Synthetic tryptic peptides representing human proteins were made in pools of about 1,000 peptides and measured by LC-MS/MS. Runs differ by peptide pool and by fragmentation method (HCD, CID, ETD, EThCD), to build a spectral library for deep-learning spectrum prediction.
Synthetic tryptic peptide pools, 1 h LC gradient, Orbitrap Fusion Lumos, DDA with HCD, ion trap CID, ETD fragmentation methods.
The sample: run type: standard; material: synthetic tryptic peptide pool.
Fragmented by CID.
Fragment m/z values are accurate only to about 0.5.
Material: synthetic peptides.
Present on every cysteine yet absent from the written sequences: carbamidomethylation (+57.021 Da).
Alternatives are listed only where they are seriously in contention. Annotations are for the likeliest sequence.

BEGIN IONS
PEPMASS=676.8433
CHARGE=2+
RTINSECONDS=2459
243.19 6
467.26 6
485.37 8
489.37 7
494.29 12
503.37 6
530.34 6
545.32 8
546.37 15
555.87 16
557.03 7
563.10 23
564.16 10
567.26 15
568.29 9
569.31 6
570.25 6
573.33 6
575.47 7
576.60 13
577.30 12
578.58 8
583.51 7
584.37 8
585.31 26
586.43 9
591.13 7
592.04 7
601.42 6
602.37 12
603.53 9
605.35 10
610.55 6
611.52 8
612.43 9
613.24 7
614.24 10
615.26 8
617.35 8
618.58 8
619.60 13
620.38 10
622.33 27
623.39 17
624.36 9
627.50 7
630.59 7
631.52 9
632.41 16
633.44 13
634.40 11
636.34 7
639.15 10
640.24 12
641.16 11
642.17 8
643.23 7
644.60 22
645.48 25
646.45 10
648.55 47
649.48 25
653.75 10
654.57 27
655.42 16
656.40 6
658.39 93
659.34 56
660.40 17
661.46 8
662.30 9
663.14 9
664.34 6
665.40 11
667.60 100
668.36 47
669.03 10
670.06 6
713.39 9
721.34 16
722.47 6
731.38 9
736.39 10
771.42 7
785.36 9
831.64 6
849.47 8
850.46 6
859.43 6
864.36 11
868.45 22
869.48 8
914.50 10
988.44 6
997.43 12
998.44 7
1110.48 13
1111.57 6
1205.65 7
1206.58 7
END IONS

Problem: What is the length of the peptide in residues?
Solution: 11 residues.

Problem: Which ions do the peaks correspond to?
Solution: y(4) 494.29, y(5) +Q 622.33, y(6) +V 721.34, y(7) +F 868.45, y(8) +E 997.43, y(9) +L 1110.48, y(9)^2 555.87, y(10)^2 +I 612.43, b(2) +EI 243.19, b(4) +LE 485.37, b(5) +F 632.41, b(6) +V 731.38, b(7) +Q 859.43, b(8) +E 988.44, y(10)-H2O 1205.65, b(4)-H2O 467.26, b(5)-H2O 614.24, b(6)-H2O 713.39, precursor-H2O^2 667.60, y(6) iso1 722.47, y(7) iso1 869.48, y(8) iso1 998.44, y(9) iso1 1111.57

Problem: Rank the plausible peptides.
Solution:
1. EILEFVQEAM(ox)K	near certain

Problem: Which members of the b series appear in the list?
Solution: b2, b4, b5, b6, b7 and b8.